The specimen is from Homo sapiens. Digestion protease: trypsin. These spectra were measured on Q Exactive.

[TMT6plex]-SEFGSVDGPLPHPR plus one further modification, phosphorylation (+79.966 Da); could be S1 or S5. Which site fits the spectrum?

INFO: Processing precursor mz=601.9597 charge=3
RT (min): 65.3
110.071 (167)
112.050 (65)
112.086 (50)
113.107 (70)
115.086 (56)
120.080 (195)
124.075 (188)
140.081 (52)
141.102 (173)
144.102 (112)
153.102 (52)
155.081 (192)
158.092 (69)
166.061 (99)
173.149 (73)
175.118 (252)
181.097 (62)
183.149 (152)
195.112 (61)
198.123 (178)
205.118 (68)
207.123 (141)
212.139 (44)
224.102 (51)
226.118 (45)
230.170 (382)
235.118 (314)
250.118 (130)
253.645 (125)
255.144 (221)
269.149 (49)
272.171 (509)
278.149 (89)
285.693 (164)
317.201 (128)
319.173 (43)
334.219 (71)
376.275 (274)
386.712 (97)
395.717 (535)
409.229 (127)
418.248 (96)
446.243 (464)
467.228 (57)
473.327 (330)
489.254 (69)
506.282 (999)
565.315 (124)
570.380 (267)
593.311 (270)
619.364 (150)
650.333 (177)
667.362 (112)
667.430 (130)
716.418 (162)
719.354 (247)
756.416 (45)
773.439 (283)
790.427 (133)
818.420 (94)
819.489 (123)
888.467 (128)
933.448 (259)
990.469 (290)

The residue carrying it is S5: [TMT6plex]-SEFGS[Phospho]VDGPLPHPR. Localization to S5 is in line with b2 at 446.243, b3 at 593.311 and b4 at 650.333; localization to S1 is not.

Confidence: near certain
Fragment ions:
- 110.071: Imm-H
- 112.086: Imm-R-17
- 120.080: Imm-F
- 155.081: int GP
- 158.092: y1-17
- 175.118: y1
- 205.118: y3(2+)
- 207.123: int PH-28
- 230.170: tag ion
- 235.118: int PH
- 253.645: y4(2+)
- 255.144: y2-17
- 272.171: y2
- 317.201: b1
- 409.229: y3
- 418.248: a2
- 446.243: b2
- 489.254: y4-17
- 506.282: y4
- 565.315: a3
- 593.311: b3
- 619.364: y5
- 650.333: b4
- 716.418: y6
- 719.354: b5-98
- 756.416: y7-17
- 773.439: y7
- 818.420: b6-98
- 888.467: y8
- 933.448: b7-98
- 990.469: b8-98